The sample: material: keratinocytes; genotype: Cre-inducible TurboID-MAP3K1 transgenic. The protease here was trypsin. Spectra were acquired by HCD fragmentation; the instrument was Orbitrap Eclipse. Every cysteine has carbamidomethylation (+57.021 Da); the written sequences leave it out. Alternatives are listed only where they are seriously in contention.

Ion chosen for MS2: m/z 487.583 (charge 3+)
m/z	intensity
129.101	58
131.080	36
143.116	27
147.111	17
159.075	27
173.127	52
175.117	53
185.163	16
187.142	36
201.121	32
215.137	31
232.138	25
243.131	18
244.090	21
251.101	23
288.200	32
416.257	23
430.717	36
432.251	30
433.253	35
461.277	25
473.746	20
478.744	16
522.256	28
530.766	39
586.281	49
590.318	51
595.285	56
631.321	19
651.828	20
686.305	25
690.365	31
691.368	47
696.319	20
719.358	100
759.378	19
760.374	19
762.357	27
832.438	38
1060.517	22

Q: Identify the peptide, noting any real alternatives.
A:
* ASLENNLEETKGR	near certain

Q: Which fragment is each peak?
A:
131.080: a(2)
159.075: b(2)
173.127: internal SL-CO
175.117: y(1)
201.121: internal SL
215.137: internal LE-CO
232.138: y(2)
243.131: internal LE
244.090: internal EN
461.277: y(4)
473.746: y(8)^2
522.256: y(9)-NH3^2
530.766: y(9)^2
586.281: y(10)-H2O^2
590.318: y(5)
595.285: y(10)^2
651.828: y(11)^2
719.358: y(6)
832.438: y(7)
1060.517: y(9)

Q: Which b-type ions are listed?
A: b2.